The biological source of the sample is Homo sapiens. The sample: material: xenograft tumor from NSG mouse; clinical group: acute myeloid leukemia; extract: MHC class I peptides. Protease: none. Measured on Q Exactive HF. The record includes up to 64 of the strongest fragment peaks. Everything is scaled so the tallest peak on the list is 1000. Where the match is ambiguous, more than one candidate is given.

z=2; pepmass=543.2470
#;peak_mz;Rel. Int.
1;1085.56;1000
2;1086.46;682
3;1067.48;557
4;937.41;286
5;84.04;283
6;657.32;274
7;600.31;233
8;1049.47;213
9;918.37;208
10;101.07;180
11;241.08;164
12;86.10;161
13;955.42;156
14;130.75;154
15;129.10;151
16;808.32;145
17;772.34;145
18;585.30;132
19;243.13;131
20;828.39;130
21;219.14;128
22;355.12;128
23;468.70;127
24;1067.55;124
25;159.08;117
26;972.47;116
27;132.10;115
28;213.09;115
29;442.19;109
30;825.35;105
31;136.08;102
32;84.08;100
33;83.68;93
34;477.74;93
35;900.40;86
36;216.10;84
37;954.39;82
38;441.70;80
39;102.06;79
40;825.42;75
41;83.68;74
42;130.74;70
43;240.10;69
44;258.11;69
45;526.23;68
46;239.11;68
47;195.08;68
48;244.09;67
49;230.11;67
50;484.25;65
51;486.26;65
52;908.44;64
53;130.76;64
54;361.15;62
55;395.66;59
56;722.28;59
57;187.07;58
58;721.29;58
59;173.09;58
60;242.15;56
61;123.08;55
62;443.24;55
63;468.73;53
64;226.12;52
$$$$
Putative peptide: QENETHSQL
Probability: 99%
Modified residues: none | Molecular formula: C43H68N14O19 | Monoisotopic mass: 1084.4785 Da | Mass error: +0.9 ppm | Intensity explained: 26% | Cleavages seen: 4 of 8 | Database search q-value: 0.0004 | Observed mass: 1084.479 Da | Order not fixed by the main ion series: Q1-E2, N3-E4, H6-Q8
Fragment assignments:
ion	m/z
Imm-E-H2O	84.04
Imm-L/I	86.10
a1+	101.07
Imm-E	102.06
y1+	132.10
a2+	230.11
b2-H2O+	240.10
b2-NH3+	241.08
y2-H2O+	242.15
y2-NH3+	243.13
b2+	258.11
b3-NH3+	355.12
b6-H2O++	361.15
b8-H2O++	468.70
y4+	484.25
y5+	585.30
b6-H2O+	721.29
b7-H2O+	808.32
y7+	828.39
b8+	954.39